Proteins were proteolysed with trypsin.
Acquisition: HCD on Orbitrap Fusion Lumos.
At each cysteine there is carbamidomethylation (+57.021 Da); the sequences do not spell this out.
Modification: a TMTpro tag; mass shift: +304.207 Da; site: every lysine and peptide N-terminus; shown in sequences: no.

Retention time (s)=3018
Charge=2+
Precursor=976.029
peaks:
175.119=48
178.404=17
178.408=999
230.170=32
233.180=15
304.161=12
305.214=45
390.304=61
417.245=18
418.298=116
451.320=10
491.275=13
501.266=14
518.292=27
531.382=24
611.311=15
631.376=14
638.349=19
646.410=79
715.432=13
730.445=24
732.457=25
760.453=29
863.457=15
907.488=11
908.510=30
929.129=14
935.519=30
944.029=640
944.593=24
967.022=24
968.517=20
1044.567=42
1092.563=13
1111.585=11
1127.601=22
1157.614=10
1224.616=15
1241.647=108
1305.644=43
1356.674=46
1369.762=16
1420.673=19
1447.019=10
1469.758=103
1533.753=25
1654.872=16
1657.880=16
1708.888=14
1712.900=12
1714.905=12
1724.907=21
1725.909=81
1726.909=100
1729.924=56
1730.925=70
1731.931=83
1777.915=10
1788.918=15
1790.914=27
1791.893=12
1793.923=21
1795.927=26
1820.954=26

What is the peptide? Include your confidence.
IIDNM(+15.99)GQEVITLER
How sure: confident
Also possible: none close

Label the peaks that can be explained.
175.12 = y1, 304.16 = y2, 305.21 = whole tag, 390.30 = a1, 417.25 = y3, 418.30 = b1, 501.27 = y4-NH3, 518.29 = y4, 531.38 = b2, 631.38 = y5, 646.41 = b3, 730.45 = y6, 732.46 = a4, 760.45 = b4, 907.49 = b5, 944.03 = precursor-CH4SO++, 967.02 = precursor-H2O++, 1044.57 = y9, 1092.56 = b7, 1127.60 = y10-CH4SO, 1157.61 = b8-CH4SO, 1241.65 = y11-CH4SO, 1305.64 = y11, 1356.67 = y12-CH4SO, 1369.76 = b10-CH4SO, 1420.67 = y12, 1469.76 = y13-CH4SO, 1533.75 = y13

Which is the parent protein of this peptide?
Phospholipid scramblase 1 (PLSCR1, O15162), residues 164 to 177.

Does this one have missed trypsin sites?
No missed cleavages.

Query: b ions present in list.
b1, b2, b3, b4, b5 and b7.

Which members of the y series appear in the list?
y1, y2, y3, y4, y5, y6, y9, y11, y12 and y13.